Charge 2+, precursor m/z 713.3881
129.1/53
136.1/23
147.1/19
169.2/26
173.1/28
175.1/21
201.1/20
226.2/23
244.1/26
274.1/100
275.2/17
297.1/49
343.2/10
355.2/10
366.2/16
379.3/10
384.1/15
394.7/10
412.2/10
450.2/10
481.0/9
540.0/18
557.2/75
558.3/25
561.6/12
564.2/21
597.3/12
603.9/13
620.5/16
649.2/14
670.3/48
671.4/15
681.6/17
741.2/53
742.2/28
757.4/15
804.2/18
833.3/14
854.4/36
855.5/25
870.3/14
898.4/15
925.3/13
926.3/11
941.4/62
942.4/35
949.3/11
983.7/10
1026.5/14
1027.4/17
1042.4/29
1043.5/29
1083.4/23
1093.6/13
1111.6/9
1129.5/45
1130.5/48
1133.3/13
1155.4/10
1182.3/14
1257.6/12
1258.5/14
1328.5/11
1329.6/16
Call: PAQSTSLALPADVR, probability 0.99
Modifications: none
Elemental formula: C61H104N18O21
Calculated mass: 1424.7623 Da
Backbone bonds with an ion: 11 of 13
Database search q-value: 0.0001
Stretches of unproven order: P10-D12
Fragment matches: 175.1 -> y1 | 274.1 -> y2 | 297.1 -> b3 | 366.2 -> b4-H2O | 384.1 -> b4 | 557.2 -> y5 | 558.3 -> y5 13C | 670.3 -> y6 | 671.4 -> y6 13C | 741.2 -> y7 | 742.2 -> y7 13C | 854.4 -> y8 | 855.5 -> y8 13C | 941.4 -> y9 | 942.4 -> y9 13C | 1042.4 -> y10 | 1129.5 -> y11 | 1257.6 -> y12 | 1328.5 -> y13

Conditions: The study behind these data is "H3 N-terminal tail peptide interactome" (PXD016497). organism=Xenopus laevis. Sample conditions: material: egg extract; extract: biotinylated H3.3 N-terminal tail peptide pull-down, streptavidin beads. The digest was prepared with trypsin. Precursors were fragmented using HCD; instrument: Orbitrap Fusion. MS2 resolution: low (0.5 m/z tolerance).